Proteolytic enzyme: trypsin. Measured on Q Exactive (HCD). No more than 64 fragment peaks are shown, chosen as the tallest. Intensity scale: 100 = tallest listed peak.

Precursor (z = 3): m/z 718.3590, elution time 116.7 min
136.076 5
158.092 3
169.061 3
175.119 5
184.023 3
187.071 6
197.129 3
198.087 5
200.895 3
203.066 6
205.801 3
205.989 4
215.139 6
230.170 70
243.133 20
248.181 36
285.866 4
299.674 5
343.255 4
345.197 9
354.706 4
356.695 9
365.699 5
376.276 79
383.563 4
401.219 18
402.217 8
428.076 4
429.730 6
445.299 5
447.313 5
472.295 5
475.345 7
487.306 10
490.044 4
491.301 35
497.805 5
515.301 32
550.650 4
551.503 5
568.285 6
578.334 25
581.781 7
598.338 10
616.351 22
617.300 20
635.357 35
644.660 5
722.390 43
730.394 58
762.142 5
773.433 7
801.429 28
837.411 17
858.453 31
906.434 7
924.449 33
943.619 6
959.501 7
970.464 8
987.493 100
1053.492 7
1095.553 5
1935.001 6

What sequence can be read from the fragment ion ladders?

With a charge of 3+, the precursor at m/z 718.3590 amounts to 2152.055 Da as a neutral molecule.

Reading the y ions from the C-terminus, with water plus a proton (19.018) as the start:
y1 376.276: +357.258 = K(+229.16)
y2 491.301: +115.025 = D
y3 578.334: +87.033 = S
y4 635.357: +57.023 = G
y5 722.390: +87.033 = S
y6 837.411: +115.021 = D
y7 924.449: +87.038 = S
y8 1053.492: +129.043 = E
Taking the last y ion from MH+ leaves 1099.57 = unidentified residues

b series from the N-terminal end, starting value H+ (1.007):
b1 345.197: +344.190 = D with the terminal +229.16
b2 402.217: +57.020 = G
b3 515.301: +113.084 = L/I
b4 616.351: +101.050 = T
b5 730.394: +114.043 = N
b6 801.429: +71.035 = A
b7 858.453: +57.024 = G
b8 987.493: +129.040 = E

From b 987.493, y 1053.492 and the neutral mass: 113.08 = L/I

The assignment is (tmt)-DGLTNAGELESDSGSDK(tmt), and calculation gives its mass as 2152.054 Da. The masses do not tell L from I, so that choice is not read from the ladders.

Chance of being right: 0.99
Marked peaks: 376.28 -> y1+ +K(tmt), 491.30 -> y2+ +D, 578.33 -> y3+ +S, 635.36 -> y4+ +G, 722.39 -> y5+ +S, 837.41 -> y6+ +D, 924.45 -> y7+ +S, 1053.49 -> y8+ +E, 345.20 -> b1+ +(tmt)-D, 402.22 -> b2+ +G, 515.30 -> b3+ +L, 616.35 -> b4+ +T, 730.39 -> b5+ +N, 801.43 -> b6+ +A, 858.45 -> b7+ +G, 987.49 -> b8+ +E, 906.43 -> y7-H2O+, 598.34 -> b4-H2O+, 970.46 -> b8-NH3+, 487.31 -> a3+, 773.43 -> a6+, 959.50 -> a8+, 169.06 -> internal GE-H2O, 187.07 -> internal GE, 197.13 -> internal LT-H2O, 203.07 -> internal SD, 215.14 -> internal LT, 243.13 -> internal EL, 230.17 -> whole tag